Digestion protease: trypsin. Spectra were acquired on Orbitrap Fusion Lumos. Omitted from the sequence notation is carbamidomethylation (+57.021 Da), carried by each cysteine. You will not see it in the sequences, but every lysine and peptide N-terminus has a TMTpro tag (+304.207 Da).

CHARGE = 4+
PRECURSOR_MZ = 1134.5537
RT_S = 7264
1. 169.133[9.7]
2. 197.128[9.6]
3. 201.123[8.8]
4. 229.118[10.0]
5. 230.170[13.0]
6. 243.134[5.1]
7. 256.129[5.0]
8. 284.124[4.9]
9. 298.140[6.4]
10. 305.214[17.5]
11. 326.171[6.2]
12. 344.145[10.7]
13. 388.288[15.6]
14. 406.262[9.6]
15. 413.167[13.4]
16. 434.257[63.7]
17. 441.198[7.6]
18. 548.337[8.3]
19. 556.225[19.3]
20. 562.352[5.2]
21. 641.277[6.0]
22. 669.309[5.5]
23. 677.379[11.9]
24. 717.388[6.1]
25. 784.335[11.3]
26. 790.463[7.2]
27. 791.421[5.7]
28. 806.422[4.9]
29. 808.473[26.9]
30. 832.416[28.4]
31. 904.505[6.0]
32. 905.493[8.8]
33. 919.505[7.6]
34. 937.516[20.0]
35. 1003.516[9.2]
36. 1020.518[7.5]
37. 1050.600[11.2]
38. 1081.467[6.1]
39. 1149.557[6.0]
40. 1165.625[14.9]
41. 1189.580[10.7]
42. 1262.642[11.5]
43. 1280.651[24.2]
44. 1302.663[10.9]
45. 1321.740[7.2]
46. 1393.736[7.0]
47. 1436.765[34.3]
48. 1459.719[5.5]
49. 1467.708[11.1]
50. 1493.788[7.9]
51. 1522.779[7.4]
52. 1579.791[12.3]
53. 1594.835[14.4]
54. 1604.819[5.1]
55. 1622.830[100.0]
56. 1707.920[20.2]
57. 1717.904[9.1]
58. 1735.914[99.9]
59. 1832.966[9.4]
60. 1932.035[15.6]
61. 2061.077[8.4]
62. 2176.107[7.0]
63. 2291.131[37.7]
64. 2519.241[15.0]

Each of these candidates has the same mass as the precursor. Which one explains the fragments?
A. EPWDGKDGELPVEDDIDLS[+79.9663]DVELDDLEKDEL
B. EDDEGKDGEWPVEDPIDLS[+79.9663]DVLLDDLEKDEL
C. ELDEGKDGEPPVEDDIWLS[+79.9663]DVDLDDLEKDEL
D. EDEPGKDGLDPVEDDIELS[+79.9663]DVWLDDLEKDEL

Candidate A, EPWDGKDGELPVEDDIDLS[+79.9663]DVELDDLEKDEL.

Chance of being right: 0.99
What each peak is: internal-PV-CO 169.133, internal-PV 197.128, internal-VE-CO 201.123, internal-VE 229.118, y2-H2O 243.134, tag ion 305.214, internal-PVE 326.171, internal-VED 344.145, a1 406.262, b1 434.257, internal-PVED 441.198, internal-KD 548.337, internal-PVEDD 556.225, internal-EK 562.352, internal-PVEDDI 669.309, internal-EKD 677.379, b3 717.388, y4-H2O 790.463, internal-EKDE 806.422, y4 808.473, b4 832.416, y5-H2O 919.505, y5 937.516, internal-PWDGKD 1003.516, y6 1050.600, y7 1165.625, y8-H2O 1262.642, y8 1280.651, b6 1321.740, y9 1393.736, b7 1436.765, b8 1493.788, y10 1522.779, a9 1594.835, b9-H2O 1604.819, b9 1622.830, a10 1707.920, b10-H2O 1717.904, b10 1735.914, b11 1832.966, b12 1932.035, b13 2061.077, b14 2176.107, b15 2291.131, b17 2519.241